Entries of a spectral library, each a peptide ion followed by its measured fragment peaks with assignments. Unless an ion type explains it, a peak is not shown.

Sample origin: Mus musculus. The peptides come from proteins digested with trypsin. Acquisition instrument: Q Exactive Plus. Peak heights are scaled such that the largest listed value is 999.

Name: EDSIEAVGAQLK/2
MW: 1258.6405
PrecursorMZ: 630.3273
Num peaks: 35
101.07 207 immonium Q
102.06 168 a1
129.07 102 internal-GA
129.10 335 y1-H2O
130.09 101 y1-NH3
147.11 188 y1
171.11 39 internal-AV
173.13 396 internal-SI-CO
201.09 87 internal-EA
201.12 200 internal-SI
215.14 94 internal-IE-CO
217.08 126 a2
227.07 244 b2-H2O
243.13 112 internal-IE
245.08 282 b2
257.12 246 internal-GAQ
260.19 190 y2
298.14 92 internal-DSI-H2O
314.10 485 b3-H2O
316.15 38 internal-DSI
330.17 95 internal-SIE
332.11 313 b3
370.21 91 internal-GAQL
370.25 42 y3-H2O
371.23 123 y3-NH3
388.25 146 y3
427.18 236 b4-H2O
459.29 83 y4
516.31 973 y5
615.38 588 y6
686.42 819 y7
797.45 272 y8-H2O
815.46 999 y8
928.54 172 y9
1015.57 148 y10
Confidence in the match: 0.99

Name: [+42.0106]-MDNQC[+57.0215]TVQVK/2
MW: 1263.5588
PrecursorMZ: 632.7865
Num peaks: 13
101.07 569 immonium Q
104.05 462 immonium M
129.10 999 y1-H2O
130.09 521 y1-NH3
146.06 385 a1
147.11 868 y1
174.06 394 b1
246.18 295 y2
357.21 173 y3-NH3
374.24 436 y3
574.35 152 y5
734.38 365 y6
862.44 111 y7
Confidence in the match: 0.99

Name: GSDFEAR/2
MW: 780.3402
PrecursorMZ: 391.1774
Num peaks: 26
60.05 232 immonium S
84.04 123 immonium E-H2O
88.04 279 immonium D
102.05 58 immonium E
112.09 38 immonium R-NH3
117.07 797 a2
120.08 428 immonium F
127.05 324 b2-H2O
145.06 560 b2
158.09 106 y1-NH3
175.07 97 internal-SD-CO
175.12 433 y1
185.06 110 internal-SD-H2O
203.07 87 internal-SD
229.13 84 y2-NH3
235.11 323 internal-DF-CO
242.08 335 b3-H2O
246.16 999 y2
260.09 111 b3
261.64 113 y4++
263.10 39 internal-DF
357.19 117 y3-H2O
375.20 664 y3
382.17 100 parent-H2O++
522.27 867 y4
637.29 719 y5
Confidence in the match: 0.99